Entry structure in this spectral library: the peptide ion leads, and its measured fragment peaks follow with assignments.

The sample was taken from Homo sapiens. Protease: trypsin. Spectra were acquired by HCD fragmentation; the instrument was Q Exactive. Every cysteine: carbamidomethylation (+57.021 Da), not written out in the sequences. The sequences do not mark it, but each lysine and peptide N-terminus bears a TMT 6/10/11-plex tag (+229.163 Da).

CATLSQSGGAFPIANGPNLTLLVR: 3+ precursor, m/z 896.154
(120.08, 37) [immonium F]
(175.12, 23) [y1]
(183.15, 46) [int(PI-CO)]
(198.09, 7) [int(SQ-H2O)]
(202.08, 10) [int(SGG)]
(211.14, 22) [int(PI)]
(212.10, 9) [int(PN)]
(216.10, 12) [int(SQ)]
(230.17, 26) [cleaved tag]
(245.13, 7) [int(FP)]
(248.18, 6)
(282.18, 11) [int(PIA)]
(329.18, 13) [int(LSQ)]
(338.19, 6)
(372.70, 13)
(376.28, 15)
(381.21, 7)
(381.71, 15)
(387.27, 13) [y3]
(390.20, 16) [b1]
(396.22, 7) [int(PIAN)]
(417.17, 6)
(436.73, 12)
(461.24, 20) [b2]
(480.24, 17)
(489.25, 10)
(500.36, 10) [y4]
(508.76, 21)
(534.29, 6) [a3]
(537.27, 9)
(544.28, 14) [b3-H2O]
(546.27, 17)
(562.29, 55) [b3]
(601.40, 16) [y5]
(647.37, 8) [a4]
(657.36, 15) [b4-H2O]
(675.37, 77) [b4]
(689.41, 7) [y13 2+]
(714.49, 6) [y6]
(744.39, 21) [b5-H2O]
(761.40, 7)
(762.40, 35) [b5]
(862.46, 7) [a6]
(872.45, 12) [b6-H2O]
(890.46, 26) [b6]
(925.58, 26) [y8]
(977.50, 13) [b7]
(982.60, 44) [y9]
(1034.51, 8) [b8]
(1079.62, 8) [y10-NH3]
(1091.54, 32) [b9]
(1096.65, 41) [y10]
(1134.57, 11) [a10]
(1150.65, 9) [y11-NH3]
(1162.57, 41) [b10]
(1164.56, 5)
(1167.68, 46) [y11]
(1280.77, 12) [y12]
(1281.64, 9) [a11]
(1309.65, 15) [b11]
(1360.80, 14) [y13-NH3]
(1377.82, 100) [y13]
(1524.89, 6) [y14]
(1525.90, 8) [y14 M+1]
P(correct): 99%

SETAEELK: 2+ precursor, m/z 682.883
(171.08, 6)
(173.15, 8)
(175.16, 6)
(176.16, 10)
(186.15, 6)
(188.16, 8)
(213.09, 13)
(230.17, 100) [cleaved tag]
(248.18, 9)
(273.21, 5)
(284.12, 5)
(289.21, 5) [a1]
(317.20, 14) [b1]
(331.22, 3)
(345.20, 13)
(376.28, 71) [y1]
(388.24, 5)
(418.25, 8) [a2]
(431.24, 3)
(446.24, 27) [b2]
(460.22, 40)
(460.26, 4)
(473.33, 22)
(489.36, 30) [y2]
(505.32, 5)
(519.30, 6) [a3]
(532.29, 3)
(547.29, 18) [b3]
(586.33, 9)
(589.30, 7)
(600.39, 3) [y3-H2O]
(618.33, 13) [b4]
(618.40, 16) [y3]
(633.36, 3)
(637.30, 5)
(660.87, 3)
(673.88, 9) [precursor-H2O 2+]
(675.31, 16)
(676.32, 16)
(719.38, 7) [a5]
(747.37, 22) [b5]
(747.44, 10) [y4]
(818.48, 9) [y5]
(829.41, 3)
(831.46, 6)
(842.41, 6)
(848.42, 10) [a6]
(860.42, 6)
(876.41, 37) [b6]
(903.54, 12)
(904.54, 21)
(919.53, 14) [y6]
(931.45, 5)
(989.49, 16) [b7]
(1048.57, 6) [y7]
(1135.60, 15)
(1167.57, 3)
(1189.62, 7)
(1191.63, 5)
(1192.63, 6)
(1206.63, 22)
(1207.64, 45)
(1209.65, 30)
(1210.65, 39)
P(correct): 90%